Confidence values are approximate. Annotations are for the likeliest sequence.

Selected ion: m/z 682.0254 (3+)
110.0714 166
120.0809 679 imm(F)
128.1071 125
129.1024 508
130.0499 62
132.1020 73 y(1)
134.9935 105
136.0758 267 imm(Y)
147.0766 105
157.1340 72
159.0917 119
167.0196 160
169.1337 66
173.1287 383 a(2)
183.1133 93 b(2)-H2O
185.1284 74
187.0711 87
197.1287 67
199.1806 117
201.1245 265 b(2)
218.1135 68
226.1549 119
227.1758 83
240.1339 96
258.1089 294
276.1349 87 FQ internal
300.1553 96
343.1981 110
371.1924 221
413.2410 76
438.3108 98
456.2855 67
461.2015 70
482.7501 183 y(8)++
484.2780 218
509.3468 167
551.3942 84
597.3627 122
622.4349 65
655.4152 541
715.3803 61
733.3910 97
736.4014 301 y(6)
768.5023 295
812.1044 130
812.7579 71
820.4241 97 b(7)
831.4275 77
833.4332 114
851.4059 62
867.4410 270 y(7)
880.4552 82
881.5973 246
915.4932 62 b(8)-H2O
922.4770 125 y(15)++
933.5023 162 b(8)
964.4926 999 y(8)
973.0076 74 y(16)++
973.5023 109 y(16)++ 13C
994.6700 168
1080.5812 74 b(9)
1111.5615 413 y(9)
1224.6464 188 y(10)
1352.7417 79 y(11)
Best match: VTTDFQKIFPMGDRLYI, probability 99%
Modifications: none
Molecular formula: C95H146N22O26S
Precursor error: +2.2 ppm
Backbone bonds with an ion: 9 of 16
From protein: Proteasome subunit beta type-3 (PSMB3, P49720)
Protein's organism: Homo sapiens
Stretches of unproven order: T3-Q6, G12-Y16

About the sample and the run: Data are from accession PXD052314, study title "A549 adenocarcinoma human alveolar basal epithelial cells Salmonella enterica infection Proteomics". Species in the dataset: Escherichia coli and Homo sapiens. Conditions of this sample: strain: A549; material: cells. The peptides under study were measured in the absence of a protease digestion step. Spectra were recorded on Orbitrap Exploris 480 using HCD fragmentation.